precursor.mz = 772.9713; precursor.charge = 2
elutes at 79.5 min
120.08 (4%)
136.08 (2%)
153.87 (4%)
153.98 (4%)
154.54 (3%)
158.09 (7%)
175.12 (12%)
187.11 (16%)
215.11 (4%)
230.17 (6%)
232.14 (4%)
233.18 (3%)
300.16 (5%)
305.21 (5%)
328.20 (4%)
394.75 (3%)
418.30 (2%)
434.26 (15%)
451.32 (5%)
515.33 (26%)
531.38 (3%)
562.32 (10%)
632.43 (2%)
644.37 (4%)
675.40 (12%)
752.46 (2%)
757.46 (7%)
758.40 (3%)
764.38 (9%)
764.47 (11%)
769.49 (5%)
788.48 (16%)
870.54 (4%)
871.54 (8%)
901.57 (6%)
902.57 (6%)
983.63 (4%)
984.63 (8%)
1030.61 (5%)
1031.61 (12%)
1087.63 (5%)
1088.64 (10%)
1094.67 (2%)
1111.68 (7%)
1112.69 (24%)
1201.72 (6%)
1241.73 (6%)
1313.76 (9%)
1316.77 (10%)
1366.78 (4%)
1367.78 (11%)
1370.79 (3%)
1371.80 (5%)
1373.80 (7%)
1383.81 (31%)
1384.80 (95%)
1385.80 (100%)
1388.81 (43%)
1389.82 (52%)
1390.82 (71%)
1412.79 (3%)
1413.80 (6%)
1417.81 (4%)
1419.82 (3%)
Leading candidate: (tmtpro)-EQLILEGLLGR
How sure: high
Alternative assignments: none in contention
Mods: a TMTpro tag on the N-terminus
Share of listed intensity explained: 21%
Backbone bonds with an ion: 9 of 10
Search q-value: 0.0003
Protein match: Protein deacetylase HDAC6 (Hdac6, Q9Z2V5)
Order not fixed by the main ion series: none
Explained peaks: 175.12 (y1), 232.14 (y2), 515.33 (y5), 644.37 (y6), 757.46 (y7), 870.54 (y8), 983.63 (y9), 1111.68 (y10), 434.26 (b1), 562.32 (b2), 675.40 (b3), 788.48 (b4), 901.57 (b5), 1030.61 (b6), 1087.63 (b7), 158.09 (y1-NH3), 215.11 (y2-NH3), 328.20 (y3-NH3), 300.16 (LEG internal), 305.21 (tag ion), 902.57 (b5 iso1)

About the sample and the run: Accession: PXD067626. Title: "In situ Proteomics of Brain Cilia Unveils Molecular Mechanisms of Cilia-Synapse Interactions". Organism of origin: Mus musculus. Recorded for this sample: extract: streptavidin-enriched biotinylated proteins; fraction: fraction 7. Proteolysis: trypsin. The data were collected using HCD fragmentation.